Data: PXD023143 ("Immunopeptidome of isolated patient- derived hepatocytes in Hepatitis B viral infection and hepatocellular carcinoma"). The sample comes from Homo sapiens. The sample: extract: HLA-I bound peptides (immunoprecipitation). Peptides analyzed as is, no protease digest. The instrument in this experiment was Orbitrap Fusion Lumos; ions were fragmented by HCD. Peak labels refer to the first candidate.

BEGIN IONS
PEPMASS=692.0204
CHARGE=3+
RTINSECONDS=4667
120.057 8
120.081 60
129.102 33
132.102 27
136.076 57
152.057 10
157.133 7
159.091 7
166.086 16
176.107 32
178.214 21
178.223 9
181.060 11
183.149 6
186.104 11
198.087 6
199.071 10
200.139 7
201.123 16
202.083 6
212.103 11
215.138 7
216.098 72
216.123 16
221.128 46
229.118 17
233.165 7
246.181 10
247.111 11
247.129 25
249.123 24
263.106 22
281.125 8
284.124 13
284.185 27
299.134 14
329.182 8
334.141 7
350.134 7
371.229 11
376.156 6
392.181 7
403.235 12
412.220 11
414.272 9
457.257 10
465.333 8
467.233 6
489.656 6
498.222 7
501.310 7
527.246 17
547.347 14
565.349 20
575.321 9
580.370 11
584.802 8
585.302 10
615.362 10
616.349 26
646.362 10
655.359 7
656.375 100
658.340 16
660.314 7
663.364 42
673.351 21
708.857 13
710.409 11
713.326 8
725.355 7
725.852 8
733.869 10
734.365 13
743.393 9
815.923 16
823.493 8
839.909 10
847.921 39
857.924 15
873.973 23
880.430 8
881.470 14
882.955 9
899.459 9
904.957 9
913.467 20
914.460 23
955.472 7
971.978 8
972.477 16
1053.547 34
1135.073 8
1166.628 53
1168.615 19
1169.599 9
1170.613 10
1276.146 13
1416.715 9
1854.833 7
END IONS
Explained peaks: 120.081 is Imm-F; 132.102 is y1; 159.091 is Imm-W; 221.128 is a2; 229.118 is y2-H2O; 247.129 is y2; 249.123 is b2; 281.125 is int PSN-H2O; 299.134 is int PSN; 412.220 is int PSNL; 527.246 is int PSNLD; 615.362 is b5; 658.340 is y6; 708.857 is b11^2; 857.924 is b14^2; 881.470 is y15-CH4SO^2; 904.957 is y15-NH3^2; 913.467 is y15^2; 914.460 is b15^2; 971.978 is b16^2; 972.477 is b16^2 iso1; 1416.715 is b11
Candidate: FTPRLPM[+15.9949]NKEWPSNLDL
Confidence in the match: very likely
Mods: oxidation on M7
Theoretical neutral mass: 2073.0353 Da
Precursor error: +1.9 ppm
Bond coverage: 6 of 16
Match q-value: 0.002
Measured neutral mass: 2073.039 Da
Order taken from the database: F1-T2, P3-L5, P6-W11, P12-N14
Likely also present: SQIDDLYSTIKV (2+), giving 216.098 is b2; 246.181 is y2; 329.182 is b3; 547.347 is y5; 710.409 is y6; 823.493 is y7; 1053.547 is y9; 1166.628 is y10